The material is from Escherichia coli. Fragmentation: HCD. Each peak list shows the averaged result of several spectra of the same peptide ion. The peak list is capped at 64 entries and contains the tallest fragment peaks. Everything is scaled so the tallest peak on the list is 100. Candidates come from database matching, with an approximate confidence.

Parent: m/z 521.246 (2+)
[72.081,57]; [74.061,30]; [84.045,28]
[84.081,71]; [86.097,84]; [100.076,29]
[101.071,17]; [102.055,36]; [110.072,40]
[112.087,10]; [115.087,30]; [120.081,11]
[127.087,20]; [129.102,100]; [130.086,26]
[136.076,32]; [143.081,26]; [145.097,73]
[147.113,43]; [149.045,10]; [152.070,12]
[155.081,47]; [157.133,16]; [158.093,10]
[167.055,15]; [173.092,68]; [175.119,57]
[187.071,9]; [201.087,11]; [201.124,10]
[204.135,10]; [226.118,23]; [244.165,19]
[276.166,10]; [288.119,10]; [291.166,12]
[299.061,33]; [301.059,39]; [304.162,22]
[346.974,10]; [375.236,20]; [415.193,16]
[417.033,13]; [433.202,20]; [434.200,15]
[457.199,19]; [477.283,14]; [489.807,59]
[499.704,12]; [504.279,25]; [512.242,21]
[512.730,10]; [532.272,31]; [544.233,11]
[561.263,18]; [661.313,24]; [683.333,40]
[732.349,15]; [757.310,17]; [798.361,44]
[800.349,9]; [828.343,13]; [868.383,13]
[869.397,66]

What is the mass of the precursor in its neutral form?
1040.477 Da, the result of (m/z minus 1.00728) times 2.

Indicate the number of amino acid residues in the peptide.
9 amino acid residues.

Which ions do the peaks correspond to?
V immonium (72.08) | T immonium (74.06) | E-H2O immonium (84.05) | E immonium (102.06) | R-NH3 immonium (112.09) | Y immonium (136.08) | a2 (145.10) | b2-H2O (155.08) | y1-NH3 (158.09) | b2 (173.09) | y1 (175.12) | b3-H2O (226.12) | y2 (276.17) | int. TAD (288.12) | y3 (375.24) | y4 (504.28) | precursor-H2O++ (512.24) | precursor-NH3++ (512.73) | y5 (683.33) | y6 (798.36) | y7 (869.40)

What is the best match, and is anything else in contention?
ATADY[+15.9949]EVTR (confident)

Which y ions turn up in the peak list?
y1, y2, y3, y4, y5, y6 and y7.

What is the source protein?
Modulator of FtsH protease HflC (hflC, P0ABC3), residues 251 to 259.

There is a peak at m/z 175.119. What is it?
The annotation at m/z 175.119 is y1, which stands for the last residue (R), charge 1+.

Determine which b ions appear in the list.
b2.